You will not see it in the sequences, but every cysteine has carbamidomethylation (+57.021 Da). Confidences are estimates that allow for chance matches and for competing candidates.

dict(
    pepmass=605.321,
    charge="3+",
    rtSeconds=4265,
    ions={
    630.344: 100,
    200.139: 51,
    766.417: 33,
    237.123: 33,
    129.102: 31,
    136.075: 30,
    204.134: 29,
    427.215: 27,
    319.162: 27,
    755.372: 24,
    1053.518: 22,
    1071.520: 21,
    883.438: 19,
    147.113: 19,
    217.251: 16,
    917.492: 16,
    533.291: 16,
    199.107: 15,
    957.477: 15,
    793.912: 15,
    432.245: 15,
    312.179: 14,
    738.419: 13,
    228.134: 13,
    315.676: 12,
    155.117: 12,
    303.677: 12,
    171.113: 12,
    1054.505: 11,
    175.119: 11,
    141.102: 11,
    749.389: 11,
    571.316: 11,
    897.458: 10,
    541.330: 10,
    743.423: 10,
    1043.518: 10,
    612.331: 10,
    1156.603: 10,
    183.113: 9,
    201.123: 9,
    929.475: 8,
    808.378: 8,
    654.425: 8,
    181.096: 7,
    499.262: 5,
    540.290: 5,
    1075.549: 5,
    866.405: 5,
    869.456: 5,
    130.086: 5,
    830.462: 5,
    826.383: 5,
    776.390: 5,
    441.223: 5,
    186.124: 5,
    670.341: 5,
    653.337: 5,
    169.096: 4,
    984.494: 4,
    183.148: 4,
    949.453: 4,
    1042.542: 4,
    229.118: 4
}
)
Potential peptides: {"NIDRPGLMSSLPTIDGK": 0.99}
Calculated mass: 1812.9404 Da
Matched intensity: 64%
Backbone bonds with an ion: 13 of 16
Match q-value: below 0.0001
Peak identities:
mz,ion
129.102,y1-H2O+
130.086,y1-NH3+
147.113,y1+
171.113,internal GL
181.096,internal PT-H2O
183.113,internal SL-H2O
186.124,y2-H2O+
199.107,internal PT
200.139,a2+
201.123,internal SL
204.134,y2+
228.134,b2+
229.118,internal ID
315.676,y6++
319.162,y3+
427.215,internal PTID
432.245,y4+
499.262,b4+
533.291,y5+
612.331,y6-H2O+
630.344,y6+
653.337,b6+
743.423,y7+
749.389,b7-NH3+
766.417,b7+
793.912,y15++
830.462,y8+
897.458,b8+
917.492,y9+
984.494,b9+
1053.518,b10-H2O+
1054.505,b10-NH3+
1071.520,b10+

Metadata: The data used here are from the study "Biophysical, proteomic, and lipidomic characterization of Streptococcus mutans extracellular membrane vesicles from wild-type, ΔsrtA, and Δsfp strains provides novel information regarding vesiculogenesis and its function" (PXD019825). The sample originates from Streptococcus mutans serotype C. Sample conditions: material: cytoplasmic membrane; medium: Terleckyj defined medium; genotype: wild type. Protease: trypsin. Measured on Q Exactive HF.